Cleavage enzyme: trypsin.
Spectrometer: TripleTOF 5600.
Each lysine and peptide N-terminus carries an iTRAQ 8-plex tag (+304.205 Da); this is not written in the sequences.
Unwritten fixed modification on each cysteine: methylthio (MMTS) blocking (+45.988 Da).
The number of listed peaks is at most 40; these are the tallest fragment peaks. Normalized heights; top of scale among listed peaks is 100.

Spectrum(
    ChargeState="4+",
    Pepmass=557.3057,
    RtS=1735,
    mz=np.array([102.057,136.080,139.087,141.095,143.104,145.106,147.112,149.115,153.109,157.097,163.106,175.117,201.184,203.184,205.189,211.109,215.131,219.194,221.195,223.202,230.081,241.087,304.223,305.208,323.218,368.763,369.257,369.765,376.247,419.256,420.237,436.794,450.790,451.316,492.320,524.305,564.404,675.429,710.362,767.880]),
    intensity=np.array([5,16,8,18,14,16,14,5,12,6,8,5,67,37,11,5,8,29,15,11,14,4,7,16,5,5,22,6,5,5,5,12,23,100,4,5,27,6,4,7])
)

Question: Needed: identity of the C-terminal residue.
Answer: K, lysine.

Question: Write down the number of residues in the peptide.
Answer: A total of 10 residues.

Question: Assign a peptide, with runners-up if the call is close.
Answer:
1) KYM[+15.9949]EENDQLK (firm, 99%)

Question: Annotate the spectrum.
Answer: y(1) = 451.316; y(2) = 564.404; b(2)(2+) = 450.790; b(1)(2+) = 369.257; whole tag = 305.208; b(7)(2+) = 767.880; y(3)-17 = 675.429; b(3)(2+) = 524.305; b(6)(2+) = 710.362

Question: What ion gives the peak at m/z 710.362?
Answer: At m/z 710.362 the ion is b(6)(2+), which denotes the first 6 residues (KYMEEN), charge 2+.

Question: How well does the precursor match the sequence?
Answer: The deviation from the calculated m/z of 557.3105 is -8.7 ppm.

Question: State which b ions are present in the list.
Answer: b1, b2, b3, b6 and b7.

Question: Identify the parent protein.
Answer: B-cell receptor-associated protein 31 (BCAP31, P51572), residues 149 to 158.